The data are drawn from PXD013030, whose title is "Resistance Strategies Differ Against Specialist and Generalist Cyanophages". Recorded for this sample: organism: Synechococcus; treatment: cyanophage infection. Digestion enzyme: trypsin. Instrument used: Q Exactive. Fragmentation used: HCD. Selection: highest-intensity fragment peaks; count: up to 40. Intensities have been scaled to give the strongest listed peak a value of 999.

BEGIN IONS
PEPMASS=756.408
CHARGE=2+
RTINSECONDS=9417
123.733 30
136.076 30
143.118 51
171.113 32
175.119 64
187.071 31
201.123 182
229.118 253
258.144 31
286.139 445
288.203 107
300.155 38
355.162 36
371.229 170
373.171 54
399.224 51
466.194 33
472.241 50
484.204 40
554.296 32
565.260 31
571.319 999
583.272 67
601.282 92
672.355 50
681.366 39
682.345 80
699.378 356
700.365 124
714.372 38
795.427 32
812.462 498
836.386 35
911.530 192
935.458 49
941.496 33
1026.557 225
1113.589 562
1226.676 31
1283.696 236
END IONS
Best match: VEGLSDVLQPGEIR (confidence 99%)
Bond coverage: 10 of 13
Neutral mass: 1510.801 Da
Order not shown by the fragments: V1-E2, P10-E12
Peak assignments: 143.118 is int GL-CO, 171.113 is int GL, 175.119 is y_1, 187.071 is int EG, 201.123 is a_2, 229.118 is b_2, 258.144 is a_3, 286.139 is b_3, 288.203 is y_2, 300.155 is int EGL, 371.229 is a_4, 373.171 is int GLSD, 399.224 is b_4, 554.296 is y_5-NH3, 571.319 is y_5, 583.272 is b_6-H2O, 601.282 is b_6, 681.366 is y_6-H2O, 682.345 is b_7-H2O, 699.378 is y_6, 795.427 is b_8-H2O, 812.462 is y_7, 911.530 is y_8, 941.496 is b_9, 1026.557 is y_9, 1113.589 is y_10, 1226.676 is y_11, 1283.696 is y_12